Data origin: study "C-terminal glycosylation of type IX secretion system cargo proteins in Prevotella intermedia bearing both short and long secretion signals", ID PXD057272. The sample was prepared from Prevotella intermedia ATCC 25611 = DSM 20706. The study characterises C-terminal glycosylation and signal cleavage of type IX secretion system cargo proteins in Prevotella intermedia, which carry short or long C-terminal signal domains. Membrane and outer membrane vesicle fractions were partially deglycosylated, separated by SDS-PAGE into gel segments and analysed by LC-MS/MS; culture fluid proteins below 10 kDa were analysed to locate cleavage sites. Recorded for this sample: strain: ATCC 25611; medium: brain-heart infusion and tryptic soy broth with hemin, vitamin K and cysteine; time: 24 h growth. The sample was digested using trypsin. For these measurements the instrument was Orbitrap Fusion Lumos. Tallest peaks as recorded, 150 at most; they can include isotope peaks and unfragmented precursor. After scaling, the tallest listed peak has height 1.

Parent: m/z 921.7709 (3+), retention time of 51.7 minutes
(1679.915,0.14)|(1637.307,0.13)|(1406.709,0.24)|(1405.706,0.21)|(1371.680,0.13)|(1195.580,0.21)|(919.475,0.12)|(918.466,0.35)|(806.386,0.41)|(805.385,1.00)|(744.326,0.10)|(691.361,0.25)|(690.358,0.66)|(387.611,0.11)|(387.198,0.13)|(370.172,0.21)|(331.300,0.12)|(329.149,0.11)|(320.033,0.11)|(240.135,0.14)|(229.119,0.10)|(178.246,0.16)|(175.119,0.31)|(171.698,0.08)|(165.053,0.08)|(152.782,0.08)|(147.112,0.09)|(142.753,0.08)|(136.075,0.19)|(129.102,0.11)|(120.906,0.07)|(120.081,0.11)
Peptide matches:
1. GSLDAEFTM[+15.9949]DKFPLNYIN[+0.9840]GFVPDR (probable)
Modifications: oxidation on M9 and deamidation on N18; Formula: C125H183N29O40S; Calculated monoisotopic mass: 2762.2898 Da; Precursor mass error: +0.4 ppm; Intensity explained: 73%; Backbone bonds with an ion: 7 of 23; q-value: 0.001; Order not shown by the fragments: G1-F12, P13-L14, N15-Y16, G19-V21, P22-D23
Fragment matches: imm(F) 120.081 | imm(Y) 136.075 | y1 175.119 | internal LD 229.119 | b3-H2O 240.135 | y3-NH3 370.172 | y3 387.198 | y6 690.358 | y6 isotope 691.361 | y7 805.385 | y7 isotope 806.386 | y8 918.466 | y8 isotope 919.475 | y10 1195.580 | y12 1405.706 | y12 isotope 1406.709